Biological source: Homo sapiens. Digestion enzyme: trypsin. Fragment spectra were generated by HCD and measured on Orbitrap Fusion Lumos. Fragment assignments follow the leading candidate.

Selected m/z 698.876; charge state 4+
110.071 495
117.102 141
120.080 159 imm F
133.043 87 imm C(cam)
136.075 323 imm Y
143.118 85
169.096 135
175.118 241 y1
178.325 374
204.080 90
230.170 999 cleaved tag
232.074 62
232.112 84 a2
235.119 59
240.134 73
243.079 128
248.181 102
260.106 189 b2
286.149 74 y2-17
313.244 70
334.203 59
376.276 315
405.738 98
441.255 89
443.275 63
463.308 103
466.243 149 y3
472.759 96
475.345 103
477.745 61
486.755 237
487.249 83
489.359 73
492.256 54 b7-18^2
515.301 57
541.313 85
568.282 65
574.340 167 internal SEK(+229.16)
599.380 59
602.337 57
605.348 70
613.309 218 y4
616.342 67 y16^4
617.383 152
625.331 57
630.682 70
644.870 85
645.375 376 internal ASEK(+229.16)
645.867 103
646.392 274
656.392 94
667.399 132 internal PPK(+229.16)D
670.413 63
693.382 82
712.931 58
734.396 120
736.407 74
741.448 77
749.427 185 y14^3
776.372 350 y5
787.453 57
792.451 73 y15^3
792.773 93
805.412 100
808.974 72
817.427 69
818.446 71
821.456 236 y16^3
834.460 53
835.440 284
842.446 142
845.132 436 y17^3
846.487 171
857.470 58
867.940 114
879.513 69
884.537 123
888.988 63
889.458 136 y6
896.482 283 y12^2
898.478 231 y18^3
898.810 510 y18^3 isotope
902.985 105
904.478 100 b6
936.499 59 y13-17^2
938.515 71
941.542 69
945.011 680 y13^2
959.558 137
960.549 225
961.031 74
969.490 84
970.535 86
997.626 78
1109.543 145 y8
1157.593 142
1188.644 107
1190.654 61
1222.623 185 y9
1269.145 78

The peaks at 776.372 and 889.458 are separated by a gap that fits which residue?
Taking the difference yields 113.086, in agreement with leucine or isoleucine (L/I), residue mass 113.084.

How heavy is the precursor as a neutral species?
Computed: 2791.475 Da. Method: (m/z − 1.00728) × 4.

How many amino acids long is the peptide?
Length: 19 residues.

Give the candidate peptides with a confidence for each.
VC(+57.02)ASEK(+229.16)PPK(+229.16)DLGYIYFYQR
ID confidence: 99%